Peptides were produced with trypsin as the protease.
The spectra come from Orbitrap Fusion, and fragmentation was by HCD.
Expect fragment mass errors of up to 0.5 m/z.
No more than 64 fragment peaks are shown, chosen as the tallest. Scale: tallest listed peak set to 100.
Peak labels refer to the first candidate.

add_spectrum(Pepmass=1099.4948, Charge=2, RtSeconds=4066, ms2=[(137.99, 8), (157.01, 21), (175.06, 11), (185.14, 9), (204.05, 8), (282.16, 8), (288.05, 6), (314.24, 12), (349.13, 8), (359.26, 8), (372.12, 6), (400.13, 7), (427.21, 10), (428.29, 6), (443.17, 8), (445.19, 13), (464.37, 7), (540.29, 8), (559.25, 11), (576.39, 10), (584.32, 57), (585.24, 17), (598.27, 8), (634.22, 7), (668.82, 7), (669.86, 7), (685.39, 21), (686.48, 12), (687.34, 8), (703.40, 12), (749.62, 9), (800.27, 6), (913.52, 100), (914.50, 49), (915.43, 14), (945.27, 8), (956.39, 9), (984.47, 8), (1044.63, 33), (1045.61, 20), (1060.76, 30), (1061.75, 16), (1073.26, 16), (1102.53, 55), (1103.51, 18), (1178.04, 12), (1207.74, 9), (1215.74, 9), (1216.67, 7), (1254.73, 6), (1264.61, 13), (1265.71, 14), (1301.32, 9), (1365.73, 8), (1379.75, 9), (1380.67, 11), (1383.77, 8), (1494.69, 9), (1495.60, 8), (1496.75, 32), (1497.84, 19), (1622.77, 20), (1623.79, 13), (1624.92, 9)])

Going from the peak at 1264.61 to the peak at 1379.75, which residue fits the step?
That is a gap of 115.14, so it matches aspartate (D) (residue mass 115.03).

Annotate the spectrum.
b2-H2O (157.01), b2 or y1 (175.06), b4 (349.13), y3 (359.26), b5-H2O (445.19), b6-NH3 (559.25), b6 (576.39), y6 (584.32), y6 iso1 (585.24), y7 (685.39), y7 iso1 (686.48), y9 (913.52), y9 iso1 (914.50), y10 (1044.63), y10 iso1 (1045.61), y11 (1207.74), y12 (1264.61), y13 (1379.75), y14 (1494.69), y16 (1622.77), y16 iso1 (1623.79)

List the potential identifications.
{"SSSSNLGADDGYMPMTPGAALR": "almost certain, 99%"}

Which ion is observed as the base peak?
The ion at m/z 913.52 is y9, corresponding to the last 9 residues (PMTPGAALR), charge 1+.

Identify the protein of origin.
Insulin receptor substrate 2 (Irs2, P81122), residues 638 to 659.